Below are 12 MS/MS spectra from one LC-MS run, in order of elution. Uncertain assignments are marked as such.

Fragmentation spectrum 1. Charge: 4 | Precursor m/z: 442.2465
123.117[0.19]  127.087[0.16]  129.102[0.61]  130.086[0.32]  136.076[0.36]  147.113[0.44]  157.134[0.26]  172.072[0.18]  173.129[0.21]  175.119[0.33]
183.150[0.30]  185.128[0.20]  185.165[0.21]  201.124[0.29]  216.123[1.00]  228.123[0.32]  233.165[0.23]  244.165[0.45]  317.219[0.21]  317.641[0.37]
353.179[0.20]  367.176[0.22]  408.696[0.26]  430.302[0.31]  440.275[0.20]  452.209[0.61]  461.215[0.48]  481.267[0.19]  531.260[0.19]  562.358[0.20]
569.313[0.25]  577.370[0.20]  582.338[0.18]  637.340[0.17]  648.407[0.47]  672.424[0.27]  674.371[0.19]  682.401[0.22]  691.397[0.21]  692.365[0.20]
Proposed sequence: HMVHEVTSPVAFLGIK via the M+1 peak
Certainty: 90%
Formula: C81H129N21O21S
Protein match: 3-isopropylmalate dehydratase large subunit (leuC, A0A1H4R443)
Annotated peaks: 129.102 -> y1-H2O+ | 130.086 -> y1-NH3+ | 147.113 -> y1+ | 317.219 -> y3+ | 317.641 -> b5++ | 367.176 -> b6++ | 408.696 -> b7-H2O++ | 430.302 -> y4+ | 452.209 -> b8-H2O++ | 461.215 -> b8++ | 577.370 -> y5+ | 648.407 -> y6+

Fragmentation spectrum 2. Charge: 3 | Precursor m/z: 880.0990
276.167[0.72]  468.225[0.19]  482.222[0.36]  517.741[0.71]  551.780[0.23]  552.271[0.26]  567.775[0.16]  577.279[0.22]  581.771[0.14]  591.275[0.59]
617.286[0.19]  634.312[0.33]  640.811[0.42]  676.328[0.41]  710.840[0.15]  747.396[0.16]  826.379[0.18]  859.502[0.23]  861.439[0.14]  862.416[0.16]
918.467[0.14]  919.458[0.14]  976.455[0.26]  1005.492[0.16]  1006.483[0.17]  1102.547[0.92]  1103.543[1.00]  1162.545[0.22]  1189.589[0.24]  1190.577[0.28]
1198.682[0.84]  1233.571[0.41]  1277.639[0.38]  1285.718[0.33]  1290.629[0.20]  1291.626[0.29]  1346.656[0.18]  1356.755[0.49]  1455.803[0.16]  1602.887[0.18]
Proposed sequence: DIN(deam)GPHVQNWALTSPSGNLSGVDTR via the M+2 peak
Certainty: 80%
Other candidates: DINGPHVQ(deam)NWALTSPSGNLSGVDTR via the M+2 peak, 5%
Annotated peaks, taking the likeliest candidate: 276.167 -> y2+ | 551.780 -> y11++ | 581.771 -> b10++ | 617.286 -> b11++ | 634.312 -> y6+ | 747.396 -> y7+ | 861.439 -> y8+ | 862.416 -> b8+ | 918.467 -> y9+ | 976.455 -> b9+ | 1005.492 -> y10+ | 1102.547 -> y11+ | 1103.543 -> y11+ isotope | 1162.545 -> b10+ | 1189.589 -> y12+ | 1233.571 -> b11+ | 1290.629 -> y13+ | 1291.626 -> y13+ isotope | 1346.656 -> b12+

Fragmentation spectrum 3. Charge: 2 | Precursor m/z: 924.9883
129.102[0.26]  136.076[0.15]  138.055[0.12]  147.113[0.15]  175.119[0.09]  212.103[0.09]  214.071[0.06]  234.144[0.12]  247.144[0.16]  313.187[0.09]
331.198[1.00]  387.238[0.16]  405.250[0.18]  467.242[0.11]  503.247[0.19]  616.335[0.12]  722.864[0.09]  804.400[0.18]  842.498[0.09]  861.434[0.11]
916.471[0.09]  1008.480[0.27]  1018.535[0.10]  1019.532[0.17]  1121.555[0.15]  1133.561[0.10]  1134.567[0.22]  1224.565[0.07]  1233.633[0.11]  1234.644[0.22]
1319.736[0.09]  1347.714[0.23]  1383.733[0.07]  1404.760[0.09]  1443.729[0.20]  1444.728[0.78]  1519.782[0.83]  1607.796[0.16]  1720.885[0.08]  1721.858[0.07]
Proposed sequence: KLYPNVDFYSGIIYR via the M+1 peak
Certainty: 50%
Other candidates: KLYPN(deam)VDFYSGIIYR, 40%
Annotated peaks, taking the likeliest candidate: 136.076 -> Imm-Y | 175.119 -> y1+ | 387.238 -> b3-H2O+ | 405.250 -> b3+ | 1018.535 -> y8+ | 1019.532 -> y8+ isotope | 1133.561 -> y9+ | 1134.567 -> y9+ isotope | 1443.729 -> y12+ | 1444.728 -> y12+ isotope

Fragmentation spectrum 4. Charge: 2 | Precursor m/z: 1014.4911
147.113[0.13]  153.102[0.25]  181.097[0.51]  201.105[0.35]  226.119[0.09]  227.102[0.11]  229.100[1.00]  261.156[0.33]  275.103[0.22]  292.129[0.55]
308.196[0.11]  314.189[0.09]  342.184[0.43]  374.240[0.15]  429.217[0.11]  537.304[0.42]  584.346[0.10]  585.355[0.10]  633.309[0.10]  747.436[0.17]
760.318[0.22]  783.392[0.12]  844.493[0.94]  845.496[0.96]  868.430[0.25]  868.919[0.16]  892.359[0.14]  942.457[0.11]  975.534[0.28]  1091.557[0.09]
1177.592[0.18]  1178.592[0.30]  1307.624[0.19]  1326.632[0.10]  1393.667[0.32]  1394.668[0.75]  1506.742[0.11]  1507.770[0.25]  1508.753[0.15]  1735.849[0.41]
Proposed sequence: YQPMISESDMPPIYLNK via the M+2 peak
Certainty: 99%
Formula: C91H140N20O28S2
Annotated peaks: 147.113 -> y1+ | 261.156 -> y2+ | 275.103 -> b2-NH3+ | 292.129 -> b2+ | 308.196 -> int(PPI) | 342.184 -> int(PMI) | 374.240 -> y3+ | 429.217 -> int(PMIS) | 537.304 -> y4+ | 584.346 -> int(PPIYL) | 585.355 -> int(PPIYL) isotope | 633.309 -> b5+ | 747.436 -> y6+ | 844.493 -> y7+ | 845.496 -> y7+ isotope | 975.534 -> y8+ | 1177.592 -> y10+ | 1178.592 -> y10+ isotope | 1393.667 -> y12+ | 1394.668 -> y12+ isotope | 1506.742 -> y13+

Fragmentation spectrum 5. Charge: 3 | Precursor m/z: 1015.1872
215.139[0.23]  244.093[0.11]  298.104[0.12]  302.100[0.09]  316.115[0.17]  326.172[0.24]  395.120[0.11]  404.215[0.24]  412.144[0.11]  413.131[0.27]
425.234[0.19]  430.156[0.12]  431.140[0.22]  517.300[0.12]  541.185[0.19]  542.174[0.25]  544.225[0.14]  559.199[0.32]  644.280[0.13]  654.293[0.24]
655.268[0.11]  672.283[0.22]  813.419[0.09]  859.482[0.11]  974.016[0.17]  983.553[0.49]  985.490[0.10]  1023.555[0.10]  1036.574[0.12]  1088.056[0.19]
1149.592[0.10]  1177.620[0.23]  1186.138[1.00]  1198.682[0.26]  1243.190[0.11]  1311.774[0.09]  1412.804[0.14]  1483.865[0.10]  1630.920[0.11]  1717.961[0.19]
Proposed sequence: QDGEEIPVEVNN(deam)SFATISKPNAALIAADK via the M+1 peak
Certainty: 55%
Other candidates: QDGEEIPVEVN(deam)NSFATISKPNAALIAADK via the M+1 peak, 35%
Protein match: Gliding motility-associated protein GldM (SAMN05192540_0620, A0A1H4JWF0)
Annotated peaks, taking the likeliest candidate: 215.139 -> int(TI) | 244.093 -> b2+ | 298.104 -> int(GEE-H2O) | 302.100 -> int(DGE) | 316.115 -> int(GEE) | 326.172 -> int(PVE) | 404.215 -> y4+ | 412.144 -> b4-H2O+ | 413.131 -> b4-NH3+ | 430.156 -> b4+ | 431.140 -> int(DGEE) | 517.300 -> y5+ | 541.185 -> b5-H2O+ | 542.174 -> b5-NH3+ | 559.199 -> b5+ | 655.268 -> b6-NH3+ | 672.283 -> b6+ | 859.482 -> y17++ | 974.016 -> y19++ | 983.553 -> y10+ | 1023.555 -> y20++ | 1088.056 -> y21++ | 1177.620 -> y23-NH3++ | 1186.138 -> y23++ | 1198.682 -> y12+ | 1311.774 -> y13+ | 1412.804 -> y14+ | 1483.865 -> y15+ | 1630.920 -> y16+ | 1717.961 -> y17+

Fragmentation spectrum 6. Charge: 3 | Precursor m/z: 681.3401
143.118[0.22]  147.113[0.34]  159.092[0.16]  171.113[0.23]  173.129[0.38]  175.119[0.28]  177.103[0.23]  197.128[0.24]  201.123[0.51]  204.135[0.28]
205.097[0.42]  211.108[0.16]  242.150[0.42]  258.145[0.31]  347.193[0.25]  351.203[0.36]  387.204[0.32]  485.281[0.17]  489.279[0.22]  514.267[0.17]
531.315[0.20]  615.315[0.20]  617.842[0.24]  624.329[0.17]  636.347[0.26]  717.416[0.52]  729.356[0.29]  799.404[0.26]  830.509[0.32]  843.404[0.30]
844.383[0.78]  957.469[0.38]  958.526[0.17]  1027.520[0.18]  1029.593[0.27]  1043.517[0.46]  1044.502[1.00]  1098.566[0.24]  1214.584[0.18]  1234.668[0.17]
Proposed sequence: YGFDSPFKAEVYFVNTR via the M+2 peak
Certainty: 85%
Formula: C97H134N22O27
Annotated peaks: 175.119 -> y1+ | 489.279 -> y4+ | 514.267 -> y8++ | 636.347 -> y5+ | 799.404 -> y6+ | 1027.520 -> y8+ | 1098.566 -> y9+

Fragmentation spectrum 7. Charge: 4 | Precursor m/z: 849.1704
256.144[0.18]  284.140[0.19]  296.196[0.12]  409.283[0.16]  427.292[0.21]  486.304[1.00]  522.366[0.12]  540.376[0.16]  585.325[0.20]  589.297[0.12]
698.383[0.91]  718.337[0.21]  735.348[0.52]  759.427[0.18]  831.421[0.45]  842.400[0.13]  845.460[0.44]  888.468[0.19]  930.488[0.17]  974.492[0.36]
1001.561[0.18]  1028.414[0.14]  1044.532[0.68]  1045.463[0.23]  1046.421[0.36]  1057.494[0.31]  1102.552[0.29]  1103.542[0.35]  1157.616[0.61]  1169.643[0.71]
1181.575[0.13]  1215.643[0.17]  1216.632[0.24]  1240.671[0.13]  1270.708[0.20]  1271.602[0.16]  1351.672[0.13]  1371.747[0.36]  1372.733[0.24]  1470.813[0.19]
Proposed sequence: GIAQVFADHGANVAFTYSSSEAPALELEQELK via the M+1 peak
Certainty: 60%
Annotated peaks: 585.325 -> y10++ | 759.427 -> y6+ | 888.468 -> y7+ | 1001.561 -> y8+ | 1169.643 -> y10+ | 1181.575 -> b12+ | 1240.671 -> y11+ | 1351.672 -> b14+

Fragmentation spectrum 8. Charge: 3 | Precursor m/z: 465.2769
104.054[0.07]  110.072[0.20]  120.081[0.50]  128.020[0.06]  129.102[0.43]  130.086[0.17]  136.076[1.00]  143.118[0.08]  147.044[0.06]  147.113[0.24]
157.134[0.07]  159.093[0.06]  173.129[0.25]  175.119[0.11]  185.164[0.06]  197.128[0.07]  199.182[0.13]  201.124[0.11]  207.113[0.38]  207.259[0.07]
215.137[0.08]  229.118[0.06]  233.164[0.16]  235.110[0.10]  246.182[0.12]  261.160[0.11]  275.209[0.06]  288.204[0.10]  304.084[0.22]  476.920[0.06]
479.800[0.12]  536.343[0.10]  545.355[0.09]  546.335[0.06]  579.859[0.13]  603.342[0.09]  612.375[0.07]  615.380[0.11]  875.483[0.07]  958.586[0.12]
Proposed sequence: YASIGDKIVVTVK via the M+1 peak
Certainty: 99%
Formula: C64H109N15O19
Annotated peaks: 129.102 -> y1-H2O+ | 130.086 -> y1-NH3+ | 136.076 -> Imm-Y | 147.113 -> y1+ | 173.129 -> int(SI-CO) | 201.124 -> int(SI) | 207.113 -> a2+ | 215.137 -> y4-NH3++ | 235.110 -> b2+ | 246.182 -> y2+ | 479.800 -> y9++ | 536.343 -> y10++ | 579.859 -> y11++ | 615.380 -> y12++ | 958.586 -> y9+

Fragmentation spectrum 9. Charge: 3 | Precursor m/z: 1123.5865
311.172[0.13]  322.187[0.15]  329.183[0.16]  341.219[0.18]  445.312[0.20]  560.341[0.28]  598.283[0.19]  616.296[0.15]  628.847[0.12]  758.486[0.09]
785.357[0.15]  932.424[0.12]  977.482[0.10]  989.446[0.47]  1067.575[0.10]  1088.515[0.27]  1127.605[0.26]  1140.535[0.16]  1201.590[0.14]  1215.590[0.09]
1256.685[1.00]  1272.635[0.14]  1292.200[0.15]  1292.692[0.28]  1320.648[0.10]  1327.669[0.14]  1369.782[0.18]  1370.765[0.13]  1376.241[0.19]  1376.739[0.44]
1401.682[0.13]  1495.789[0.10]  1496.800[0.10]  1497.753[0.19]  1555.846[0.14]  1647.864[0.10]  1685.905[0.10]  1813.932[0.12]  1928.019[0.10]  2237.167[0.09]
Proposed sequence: INTADTPAPYSPVLLEEWLPNATDVVN(deam)AVKK via the M+2 peak
Certainty: 75%
Annotated peaks: 311.172 -> b3-H2O+ | 329.183 -> b3+ | 445.312 -> y4+ | 560.341 -> y5+ | 598.283 -> b6-H2O+ | 616.296 -> b6+ | 628.847 -> y12++ | 758.486 -> y7+ | 1256.685 -> y12+ | 1292.200 -> y23++ | 1292.692 -> y23++ isotope | 1327.669 -> b13+ | 1369.782 -> y13+ | 1376.241 -> y25++ | 1376.739 -> y25++ isotope | 1555.846 -> y14+ | 1813.932 -> y16+

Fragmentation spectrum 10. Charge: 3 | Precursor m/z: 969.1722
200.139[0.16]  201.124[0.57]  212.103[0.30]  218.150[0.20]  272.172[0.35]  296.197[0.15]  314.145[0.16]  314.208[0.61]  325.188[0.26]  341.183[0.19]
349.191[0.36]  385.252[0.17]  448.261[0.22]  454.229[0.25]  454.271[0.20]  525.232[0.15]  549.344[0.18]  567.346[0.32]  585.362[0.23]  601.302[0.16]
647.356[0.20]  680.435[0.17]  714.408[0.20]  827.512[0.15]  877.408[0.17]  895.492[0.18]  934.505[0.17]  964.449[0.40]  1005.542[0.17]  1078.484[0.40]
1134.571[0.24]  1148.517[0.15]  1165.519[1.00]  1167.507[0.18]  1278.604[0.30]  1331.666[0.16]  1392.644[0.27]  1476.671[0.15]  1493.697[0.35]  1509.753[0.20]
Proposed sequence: SLLLSALFPNIEITNLSNSDDAQVMAK via the M+1 peak
Certainty: 90%
Other candidates: SLLLSALFPN(deam)IEITNLSNSDDAQVMAK, 5%
Formula: C127H210N32O43S
Annotated peaks, taking the likeliest candidate: 200.139 -> y2-H2O+ | 201.124 -> b2+ | 212.103 -> int(PN) | 218.150 -> y2+ | 296.197 -> b3-H2O+ | 314.208 -> b3+ | 325.188 -> int(PNI) | 349.191 -> y3+ | 448.261 -> y4+ | 454.229 -> int(PNIE) | 567.346 -> b6-H2O+ | 585.362 -> b6+ | 647.356 -> y6+ | 680.435 -> b7-H2O+ | 877.408 -> y8+ | 964.449 -> y9+ | 1078.484 -> y10+ | 1165.519 -> y11+ | 1278.604 -> y12+ | 1392.644 -> y13+ | 1476.671 -> y14-NH3+ | 1493.697 -> y14+

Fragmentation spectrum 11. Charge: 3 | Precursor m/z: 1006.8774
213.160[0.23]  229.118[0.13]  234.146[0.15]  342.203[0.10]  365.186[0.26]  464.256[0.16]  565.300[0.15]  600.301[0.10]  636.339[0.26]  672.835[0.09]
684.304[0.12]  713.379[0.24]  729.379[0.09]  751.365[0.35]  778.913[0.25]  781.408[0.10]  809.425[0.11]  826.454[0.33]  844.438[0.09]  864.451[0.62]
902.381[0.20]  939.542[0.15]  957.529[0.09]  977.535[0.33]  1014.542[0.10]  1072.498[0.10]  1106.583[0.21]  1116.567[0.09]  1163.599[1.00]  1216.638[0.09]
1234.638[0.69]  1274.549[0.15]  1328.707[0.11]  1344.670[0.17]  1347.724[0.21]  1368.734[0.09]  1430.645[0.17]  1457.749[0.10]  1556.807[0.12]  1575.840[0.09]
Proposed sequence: LVSN(deam)GATSILKENIDLLAGEIIDATVMSK via the M+2 peak
Certainty: 90%
Formula: C131H226N32O46S
Annotated peaks: 213.160 -> b2+ | 229.118 -> int(ID) | 234.146 -> y2+ | 342.203 -> int(IDL) | 365.186 -> y3+ | 464.256 -> y4+ | 565.300 -> y5+ | 636.339 -> y6+ | 751.365 -> y7+ | 778.913 -> b15++ | 826.454 -> b16-H2O++ | 844.438 -> b9+ | 864.451 -> y8+ | 957.529 -> b10+ | 977.535 -> y9+ | 1106.583 -> y10+ | 1163.599 -> y11+ | 1216.638 -> y12-H2O+ | 1234.638 -> y12+ | 1328.707 -> b13+ | 1347.724 -> y13+ | 1556.807 -> b15+ | 1575.840 -> y15+

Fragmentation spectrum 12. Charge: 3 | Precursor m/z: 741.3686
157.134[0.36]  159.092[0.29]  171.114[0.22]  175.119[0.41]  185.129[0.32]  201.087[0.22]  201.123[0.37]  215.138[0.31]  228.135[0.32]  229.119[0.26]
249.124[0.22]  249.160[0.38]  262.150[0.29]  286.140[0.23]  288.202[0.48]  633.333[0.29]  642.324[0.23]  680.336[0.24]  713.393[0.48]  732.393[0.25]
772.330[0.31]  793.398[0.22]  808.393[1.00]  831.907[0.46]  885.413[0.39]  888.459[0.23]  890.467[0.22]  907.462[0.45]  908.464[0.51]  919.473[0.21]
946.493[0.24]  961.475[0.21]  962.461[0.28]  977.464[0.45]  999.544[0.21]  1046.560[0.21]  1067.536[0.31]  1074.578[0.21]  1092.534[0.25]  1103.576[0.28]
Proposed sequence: LHNAELDIEGMLLTMYDSR via the M+1 peak
Certainty: 80%
Annotated peaks: 175.119 -> y1+ | 262.150 -> y2+ | 772.330 -> y6+ | 885.413 -> y7+ | 888.459 -> b8-H2O+ | 1092.534 -> b10+

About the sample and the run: Sample organism: Maribacter sp. MAR_2009_72. Sample details: strain: MAR_2009_72 (DSM 29384); material: cells; medium: HaHa_100V with 0.3 g/L casamino acids; treatment: galactose; dose: 2 g/L; time: harvest at OD600 0.25. Proteins were proteolysed with trypsin. The mass spectrometer used was Q Exactive HF, with HCD as the fragmentation method.